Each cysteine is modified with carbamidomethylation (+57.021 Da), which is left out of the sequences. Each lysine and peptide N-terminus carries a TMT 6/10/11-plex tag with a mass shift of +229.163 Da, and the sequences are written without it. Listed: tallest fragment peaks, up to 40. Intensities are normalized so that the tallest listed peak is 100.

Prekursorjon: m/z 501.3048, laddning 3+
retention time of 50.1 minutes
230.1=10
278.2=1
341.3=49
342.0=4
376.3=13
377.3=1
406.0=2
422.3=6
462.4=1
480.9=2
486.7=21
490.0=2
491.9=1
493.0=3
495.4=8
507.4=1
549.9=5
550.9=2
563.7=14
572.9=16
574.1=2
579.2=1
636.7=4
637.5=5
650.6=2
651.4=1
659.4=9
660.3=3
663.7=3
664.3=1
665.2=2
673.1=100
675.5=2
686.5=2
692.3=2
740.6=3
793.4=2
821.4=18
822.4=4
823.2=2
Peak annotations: 376.3 y1; 377.3 y1 13C; 422.3 b5^2; 495.4 precursor-18^3; 563.7 b8^2 or y8^2; 659.4 y4; 660.3 y4 13C; 692.3 b4
Match: FTTLEGLLK with a sodium ion in place of a proton (+21.982 Da); the site is not settled (low, 40%)
Neutral mass: 1500.893 Da

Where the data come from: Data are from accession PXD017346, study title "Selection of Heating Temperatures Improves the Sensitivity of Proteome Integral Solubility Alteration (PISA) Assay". This one is from Homo sapiens. Digestion: trypsin. The peptide ions were fragmented by CID; the mass spectrometer was Orbitrap Fusion. Fragments were measured at unit resolution, so match them within 0.5 m/z.